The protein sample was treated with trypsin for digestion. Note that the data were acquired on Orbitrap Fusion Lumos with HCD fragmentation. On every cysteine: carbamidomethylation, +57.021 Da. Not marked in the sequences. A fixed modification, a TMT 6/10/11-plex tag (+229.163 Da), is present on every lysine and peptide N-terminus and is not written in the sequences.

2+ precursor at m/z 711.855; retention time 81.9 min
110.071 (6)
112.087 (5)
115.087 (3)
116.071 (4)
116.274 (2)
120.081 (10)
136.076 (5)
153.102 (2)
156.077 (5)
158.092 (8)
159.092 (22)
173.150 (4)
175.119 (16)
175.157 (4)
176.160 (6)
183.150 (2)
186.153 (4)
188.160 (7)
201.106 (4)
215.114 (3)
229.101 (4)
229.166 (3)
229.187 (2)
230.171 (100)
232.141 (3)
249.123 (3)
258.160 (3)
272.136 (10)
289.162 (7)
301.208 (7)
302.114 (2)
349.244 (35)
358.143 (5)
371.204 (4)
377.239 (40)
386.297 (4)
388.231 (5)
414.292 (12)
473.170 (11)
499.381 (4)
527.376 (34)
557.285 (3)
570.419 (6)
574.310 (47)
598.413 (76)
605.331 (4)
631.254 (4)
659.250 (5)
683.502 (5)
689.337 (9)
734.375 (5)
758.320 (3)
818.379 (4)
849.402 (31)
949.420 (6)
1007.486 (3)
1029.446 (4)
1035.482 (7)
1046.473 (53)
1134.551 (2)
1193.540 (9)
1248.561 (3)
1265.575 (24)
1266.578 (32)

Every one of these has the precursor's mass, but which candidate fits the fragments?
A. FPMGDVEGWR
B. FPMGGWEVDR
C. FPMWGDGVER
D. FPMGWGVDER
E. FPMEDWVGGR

Answer: E
A count of matched b and y ions gives 7 for A, 7 for B, 7 for C, 7 for D and 15 for E.

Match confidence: 99%
Peak identities: {"112.087": "immonium R-17", "120.081": "immonium F", "158.092": "y1-17", "159.092": "immonium W", "175.119": "y1", "201.106": "PM-28 internal", "215.114": "y2-17", "229.101": "PM internal", "230.171": "tag ion", "232.141": "y2", "272.136": "y3-17", "289.162": "y3", "302.114": "DW internal", "349.244": "a1", "358.143": "PME internal", "371.204": "y4-17", "377.239": "b1", "388.231": "y4", "473.170": "PMED internal", "557.285": "y5-17", "574.310": "y5", "605.331": "b3", "659.250": "PMEDW internal", "689.337": "y6", "734.375": "b4", "758.320": "PMEDWV internal", "818.379": "y7", "849.402": "b5", "949.420": "y8", "1007.486": "a6", "1029.446": "y9-17", "1035.482": "b6", "1046.473": "y9", "1134.551": "b7"}